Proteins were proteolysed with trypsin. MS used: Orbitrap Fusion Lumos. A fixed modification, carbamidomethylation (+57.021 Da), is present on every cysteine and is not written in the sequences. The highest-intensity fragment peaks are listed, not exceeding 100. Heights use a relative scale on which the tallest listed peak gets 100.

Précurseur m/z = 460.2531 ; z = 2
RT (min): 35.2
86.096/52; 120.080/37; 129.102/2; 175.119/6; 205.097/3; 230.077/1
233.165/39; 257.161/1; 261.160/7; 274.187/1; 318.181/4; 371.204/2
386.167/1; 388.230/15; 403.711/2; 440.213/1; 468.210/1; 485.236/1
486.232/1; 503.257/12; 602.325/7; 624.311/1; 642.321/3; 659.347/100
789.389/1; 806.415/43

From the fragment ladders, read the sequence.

For the precursor at m/z 460.2531 in charge state 2+, the neutral mass is 918.492 Da.

y ladder (C-terminus first), start = water + proton (19.018):
y1 175.119: +156.101 = R
y2 274.187: +99.068 = V
y3 388.230: +114.043 = N
y4 503.257: +115.027 = D
y5 602.325: +99.068 = V
y6 659.347: +57.022 = G
y7 806.415: +147.068 = F
The last y ion falls 113.08 short of MH+, which corresponds to L/I

Start at 1.007 (a proton) and follow the b series from the N-terminus:
b2 261.160: +260.153 = maybe F + L/I; order not shown
b3 318.181: +57.021 = G

The matched sequence, IFGVDNVR, has a theoretical mass of 918.492 Da. These steps cannot tell L from I.

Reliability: almost certain, 99%
Labelled peaks: 86.10 -> immonium L/I | 120.08 -> immonium F | 175.12 -> y1 | 205.10 -> FG internal | 230.08 -> DN internal | 233.17 -> a2 | 257.16 -> y2-NH3 | 261.16 -> b2 | 274.19 -> y2 | 318.18 -> b3 | 371.20 -> y3-NH3 | 386.17 -> GVDN internal | 388.23 -> y3 | 403.71 -> y7^2 | 486.23 -> y4-NH3 | 503.26 -> y4 | 602.33 -> y5 | 642.32 -> y6-NH3 | 659.35 -> y6 | 789.39 -> y7-NH3 | 806.42 -> y7